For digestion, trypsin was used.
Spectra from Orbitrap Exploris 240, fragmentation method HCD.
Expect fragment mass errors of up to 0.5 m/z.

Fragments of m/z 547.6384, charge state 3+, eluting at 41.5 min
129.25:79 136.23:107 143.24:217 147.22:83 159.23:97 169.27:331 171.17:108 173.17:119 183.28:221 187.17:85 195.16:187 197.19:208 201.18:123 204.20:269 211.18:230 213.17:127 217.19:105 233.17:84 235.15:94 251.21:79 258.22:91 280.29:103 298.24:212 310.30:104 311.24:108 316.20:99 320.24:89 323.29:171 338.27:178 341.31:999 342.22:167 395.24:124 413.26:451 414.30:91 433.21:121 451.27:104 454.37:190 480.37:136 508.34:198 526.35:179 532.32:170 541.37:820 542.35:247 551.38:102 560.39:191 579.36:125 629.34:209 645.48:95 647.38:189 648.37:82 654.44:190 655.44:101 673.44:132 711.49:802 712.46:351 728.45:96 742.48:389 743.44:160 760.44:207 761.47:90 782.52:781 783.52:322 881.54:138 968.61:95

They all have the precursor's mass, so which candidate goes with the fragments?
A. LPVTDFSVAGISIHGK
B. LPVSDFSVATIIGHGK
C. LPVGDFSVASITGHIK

Option A. A count of matched b and y ions gives 16 for A, 6 for B and 6 for C.

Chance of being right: 99%
Fragment ions:
mz,ion
147.22,y1 +K
204.20,y2 +G
341.31,y3 +H
171.17,y3²⁺
454.37,y4 +I
541.37,y5 +S
654.44,y6 +I
711.49,y7 +G
782.52,y8 +A
881.54,y9 +V
968.61,y10 +S
211.18,b2 +LP
310.30,b3 +V
526.35,b5 +TD
673.44,b6 +F
760.44,b7 +S
129.25,y1-H2O
187.17,y2-NH3
508.34,b5-H2O
742.48,b7-H2O
183.28,a2
542.35,y5 isotope
712.46,y7 isotope
743.44,b7-H2O isotope
761.47,b7 isotope
783.52,y8 isotope